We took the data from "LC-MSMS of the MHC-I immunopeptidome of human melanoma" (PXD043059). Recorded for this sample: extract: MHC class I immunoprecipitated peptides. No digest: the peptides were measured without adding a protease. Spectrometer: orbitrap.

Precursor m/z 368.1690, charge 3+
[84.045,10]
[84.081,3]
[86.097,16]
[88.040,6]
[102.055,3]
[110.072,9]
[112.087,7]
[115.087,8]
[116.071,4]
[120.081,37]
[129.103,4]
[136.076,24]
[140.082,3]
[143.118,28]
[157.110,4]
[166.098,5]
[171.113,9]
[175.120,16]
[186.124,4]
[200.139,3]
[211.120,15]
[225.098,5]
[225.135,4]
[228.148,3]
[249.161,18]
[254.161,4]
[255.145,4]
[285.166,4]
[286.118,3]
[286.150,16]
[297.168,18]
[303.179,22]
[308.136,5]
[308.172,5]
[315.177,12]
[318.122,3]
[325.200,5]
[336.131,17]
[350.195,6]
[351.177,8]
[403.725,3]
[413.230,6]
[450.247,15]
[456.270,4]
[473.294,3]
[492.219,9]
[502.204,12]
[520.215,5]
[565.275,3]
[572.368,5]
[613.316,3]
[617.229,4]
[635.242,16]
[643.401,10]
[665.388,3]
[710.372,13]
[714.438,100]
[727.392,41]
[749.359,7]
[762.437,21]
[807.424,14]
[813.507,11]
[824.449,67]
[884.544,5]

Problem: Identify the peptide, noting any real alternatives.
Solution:
* ESHPSDFQR: confident, 99%

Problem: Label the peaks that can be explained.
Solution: 175.120 = y1, 303.179 = y2, 450.247 = y3, 565.275 = y4, 749.359 = y6, 157.110 = y1-H2O, 285.166 = y2-H2O, 286.150 = y2-NH3, 336.131 = b3-H2O, 520.215 = b5-H2O, 635.242 = b6-H2O, 318.122 = b6-H2O^2, 102.055 = a1, 84.045 = imm E-H2O, 88.040 = imm D, 110.072 = imm H, 112.087 = imm R-NH3, 120.081 = imm F

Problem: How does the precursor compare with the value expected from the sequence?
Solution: Error in ppm: +1.1 (calculated m/z 368.1686).

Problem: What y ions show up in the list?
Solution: y1, y2, y3, y4 and y6.

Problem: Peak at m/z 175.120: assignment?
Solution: The peak at m/z 175.120 comes from y1, that is, the last residue (R), charge 1+.

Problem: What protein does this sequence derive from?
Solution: Regulation of nuclear pre-mRNA domain-containing protein 2 (RPRD2, Q5VT52), residues 702 to 710.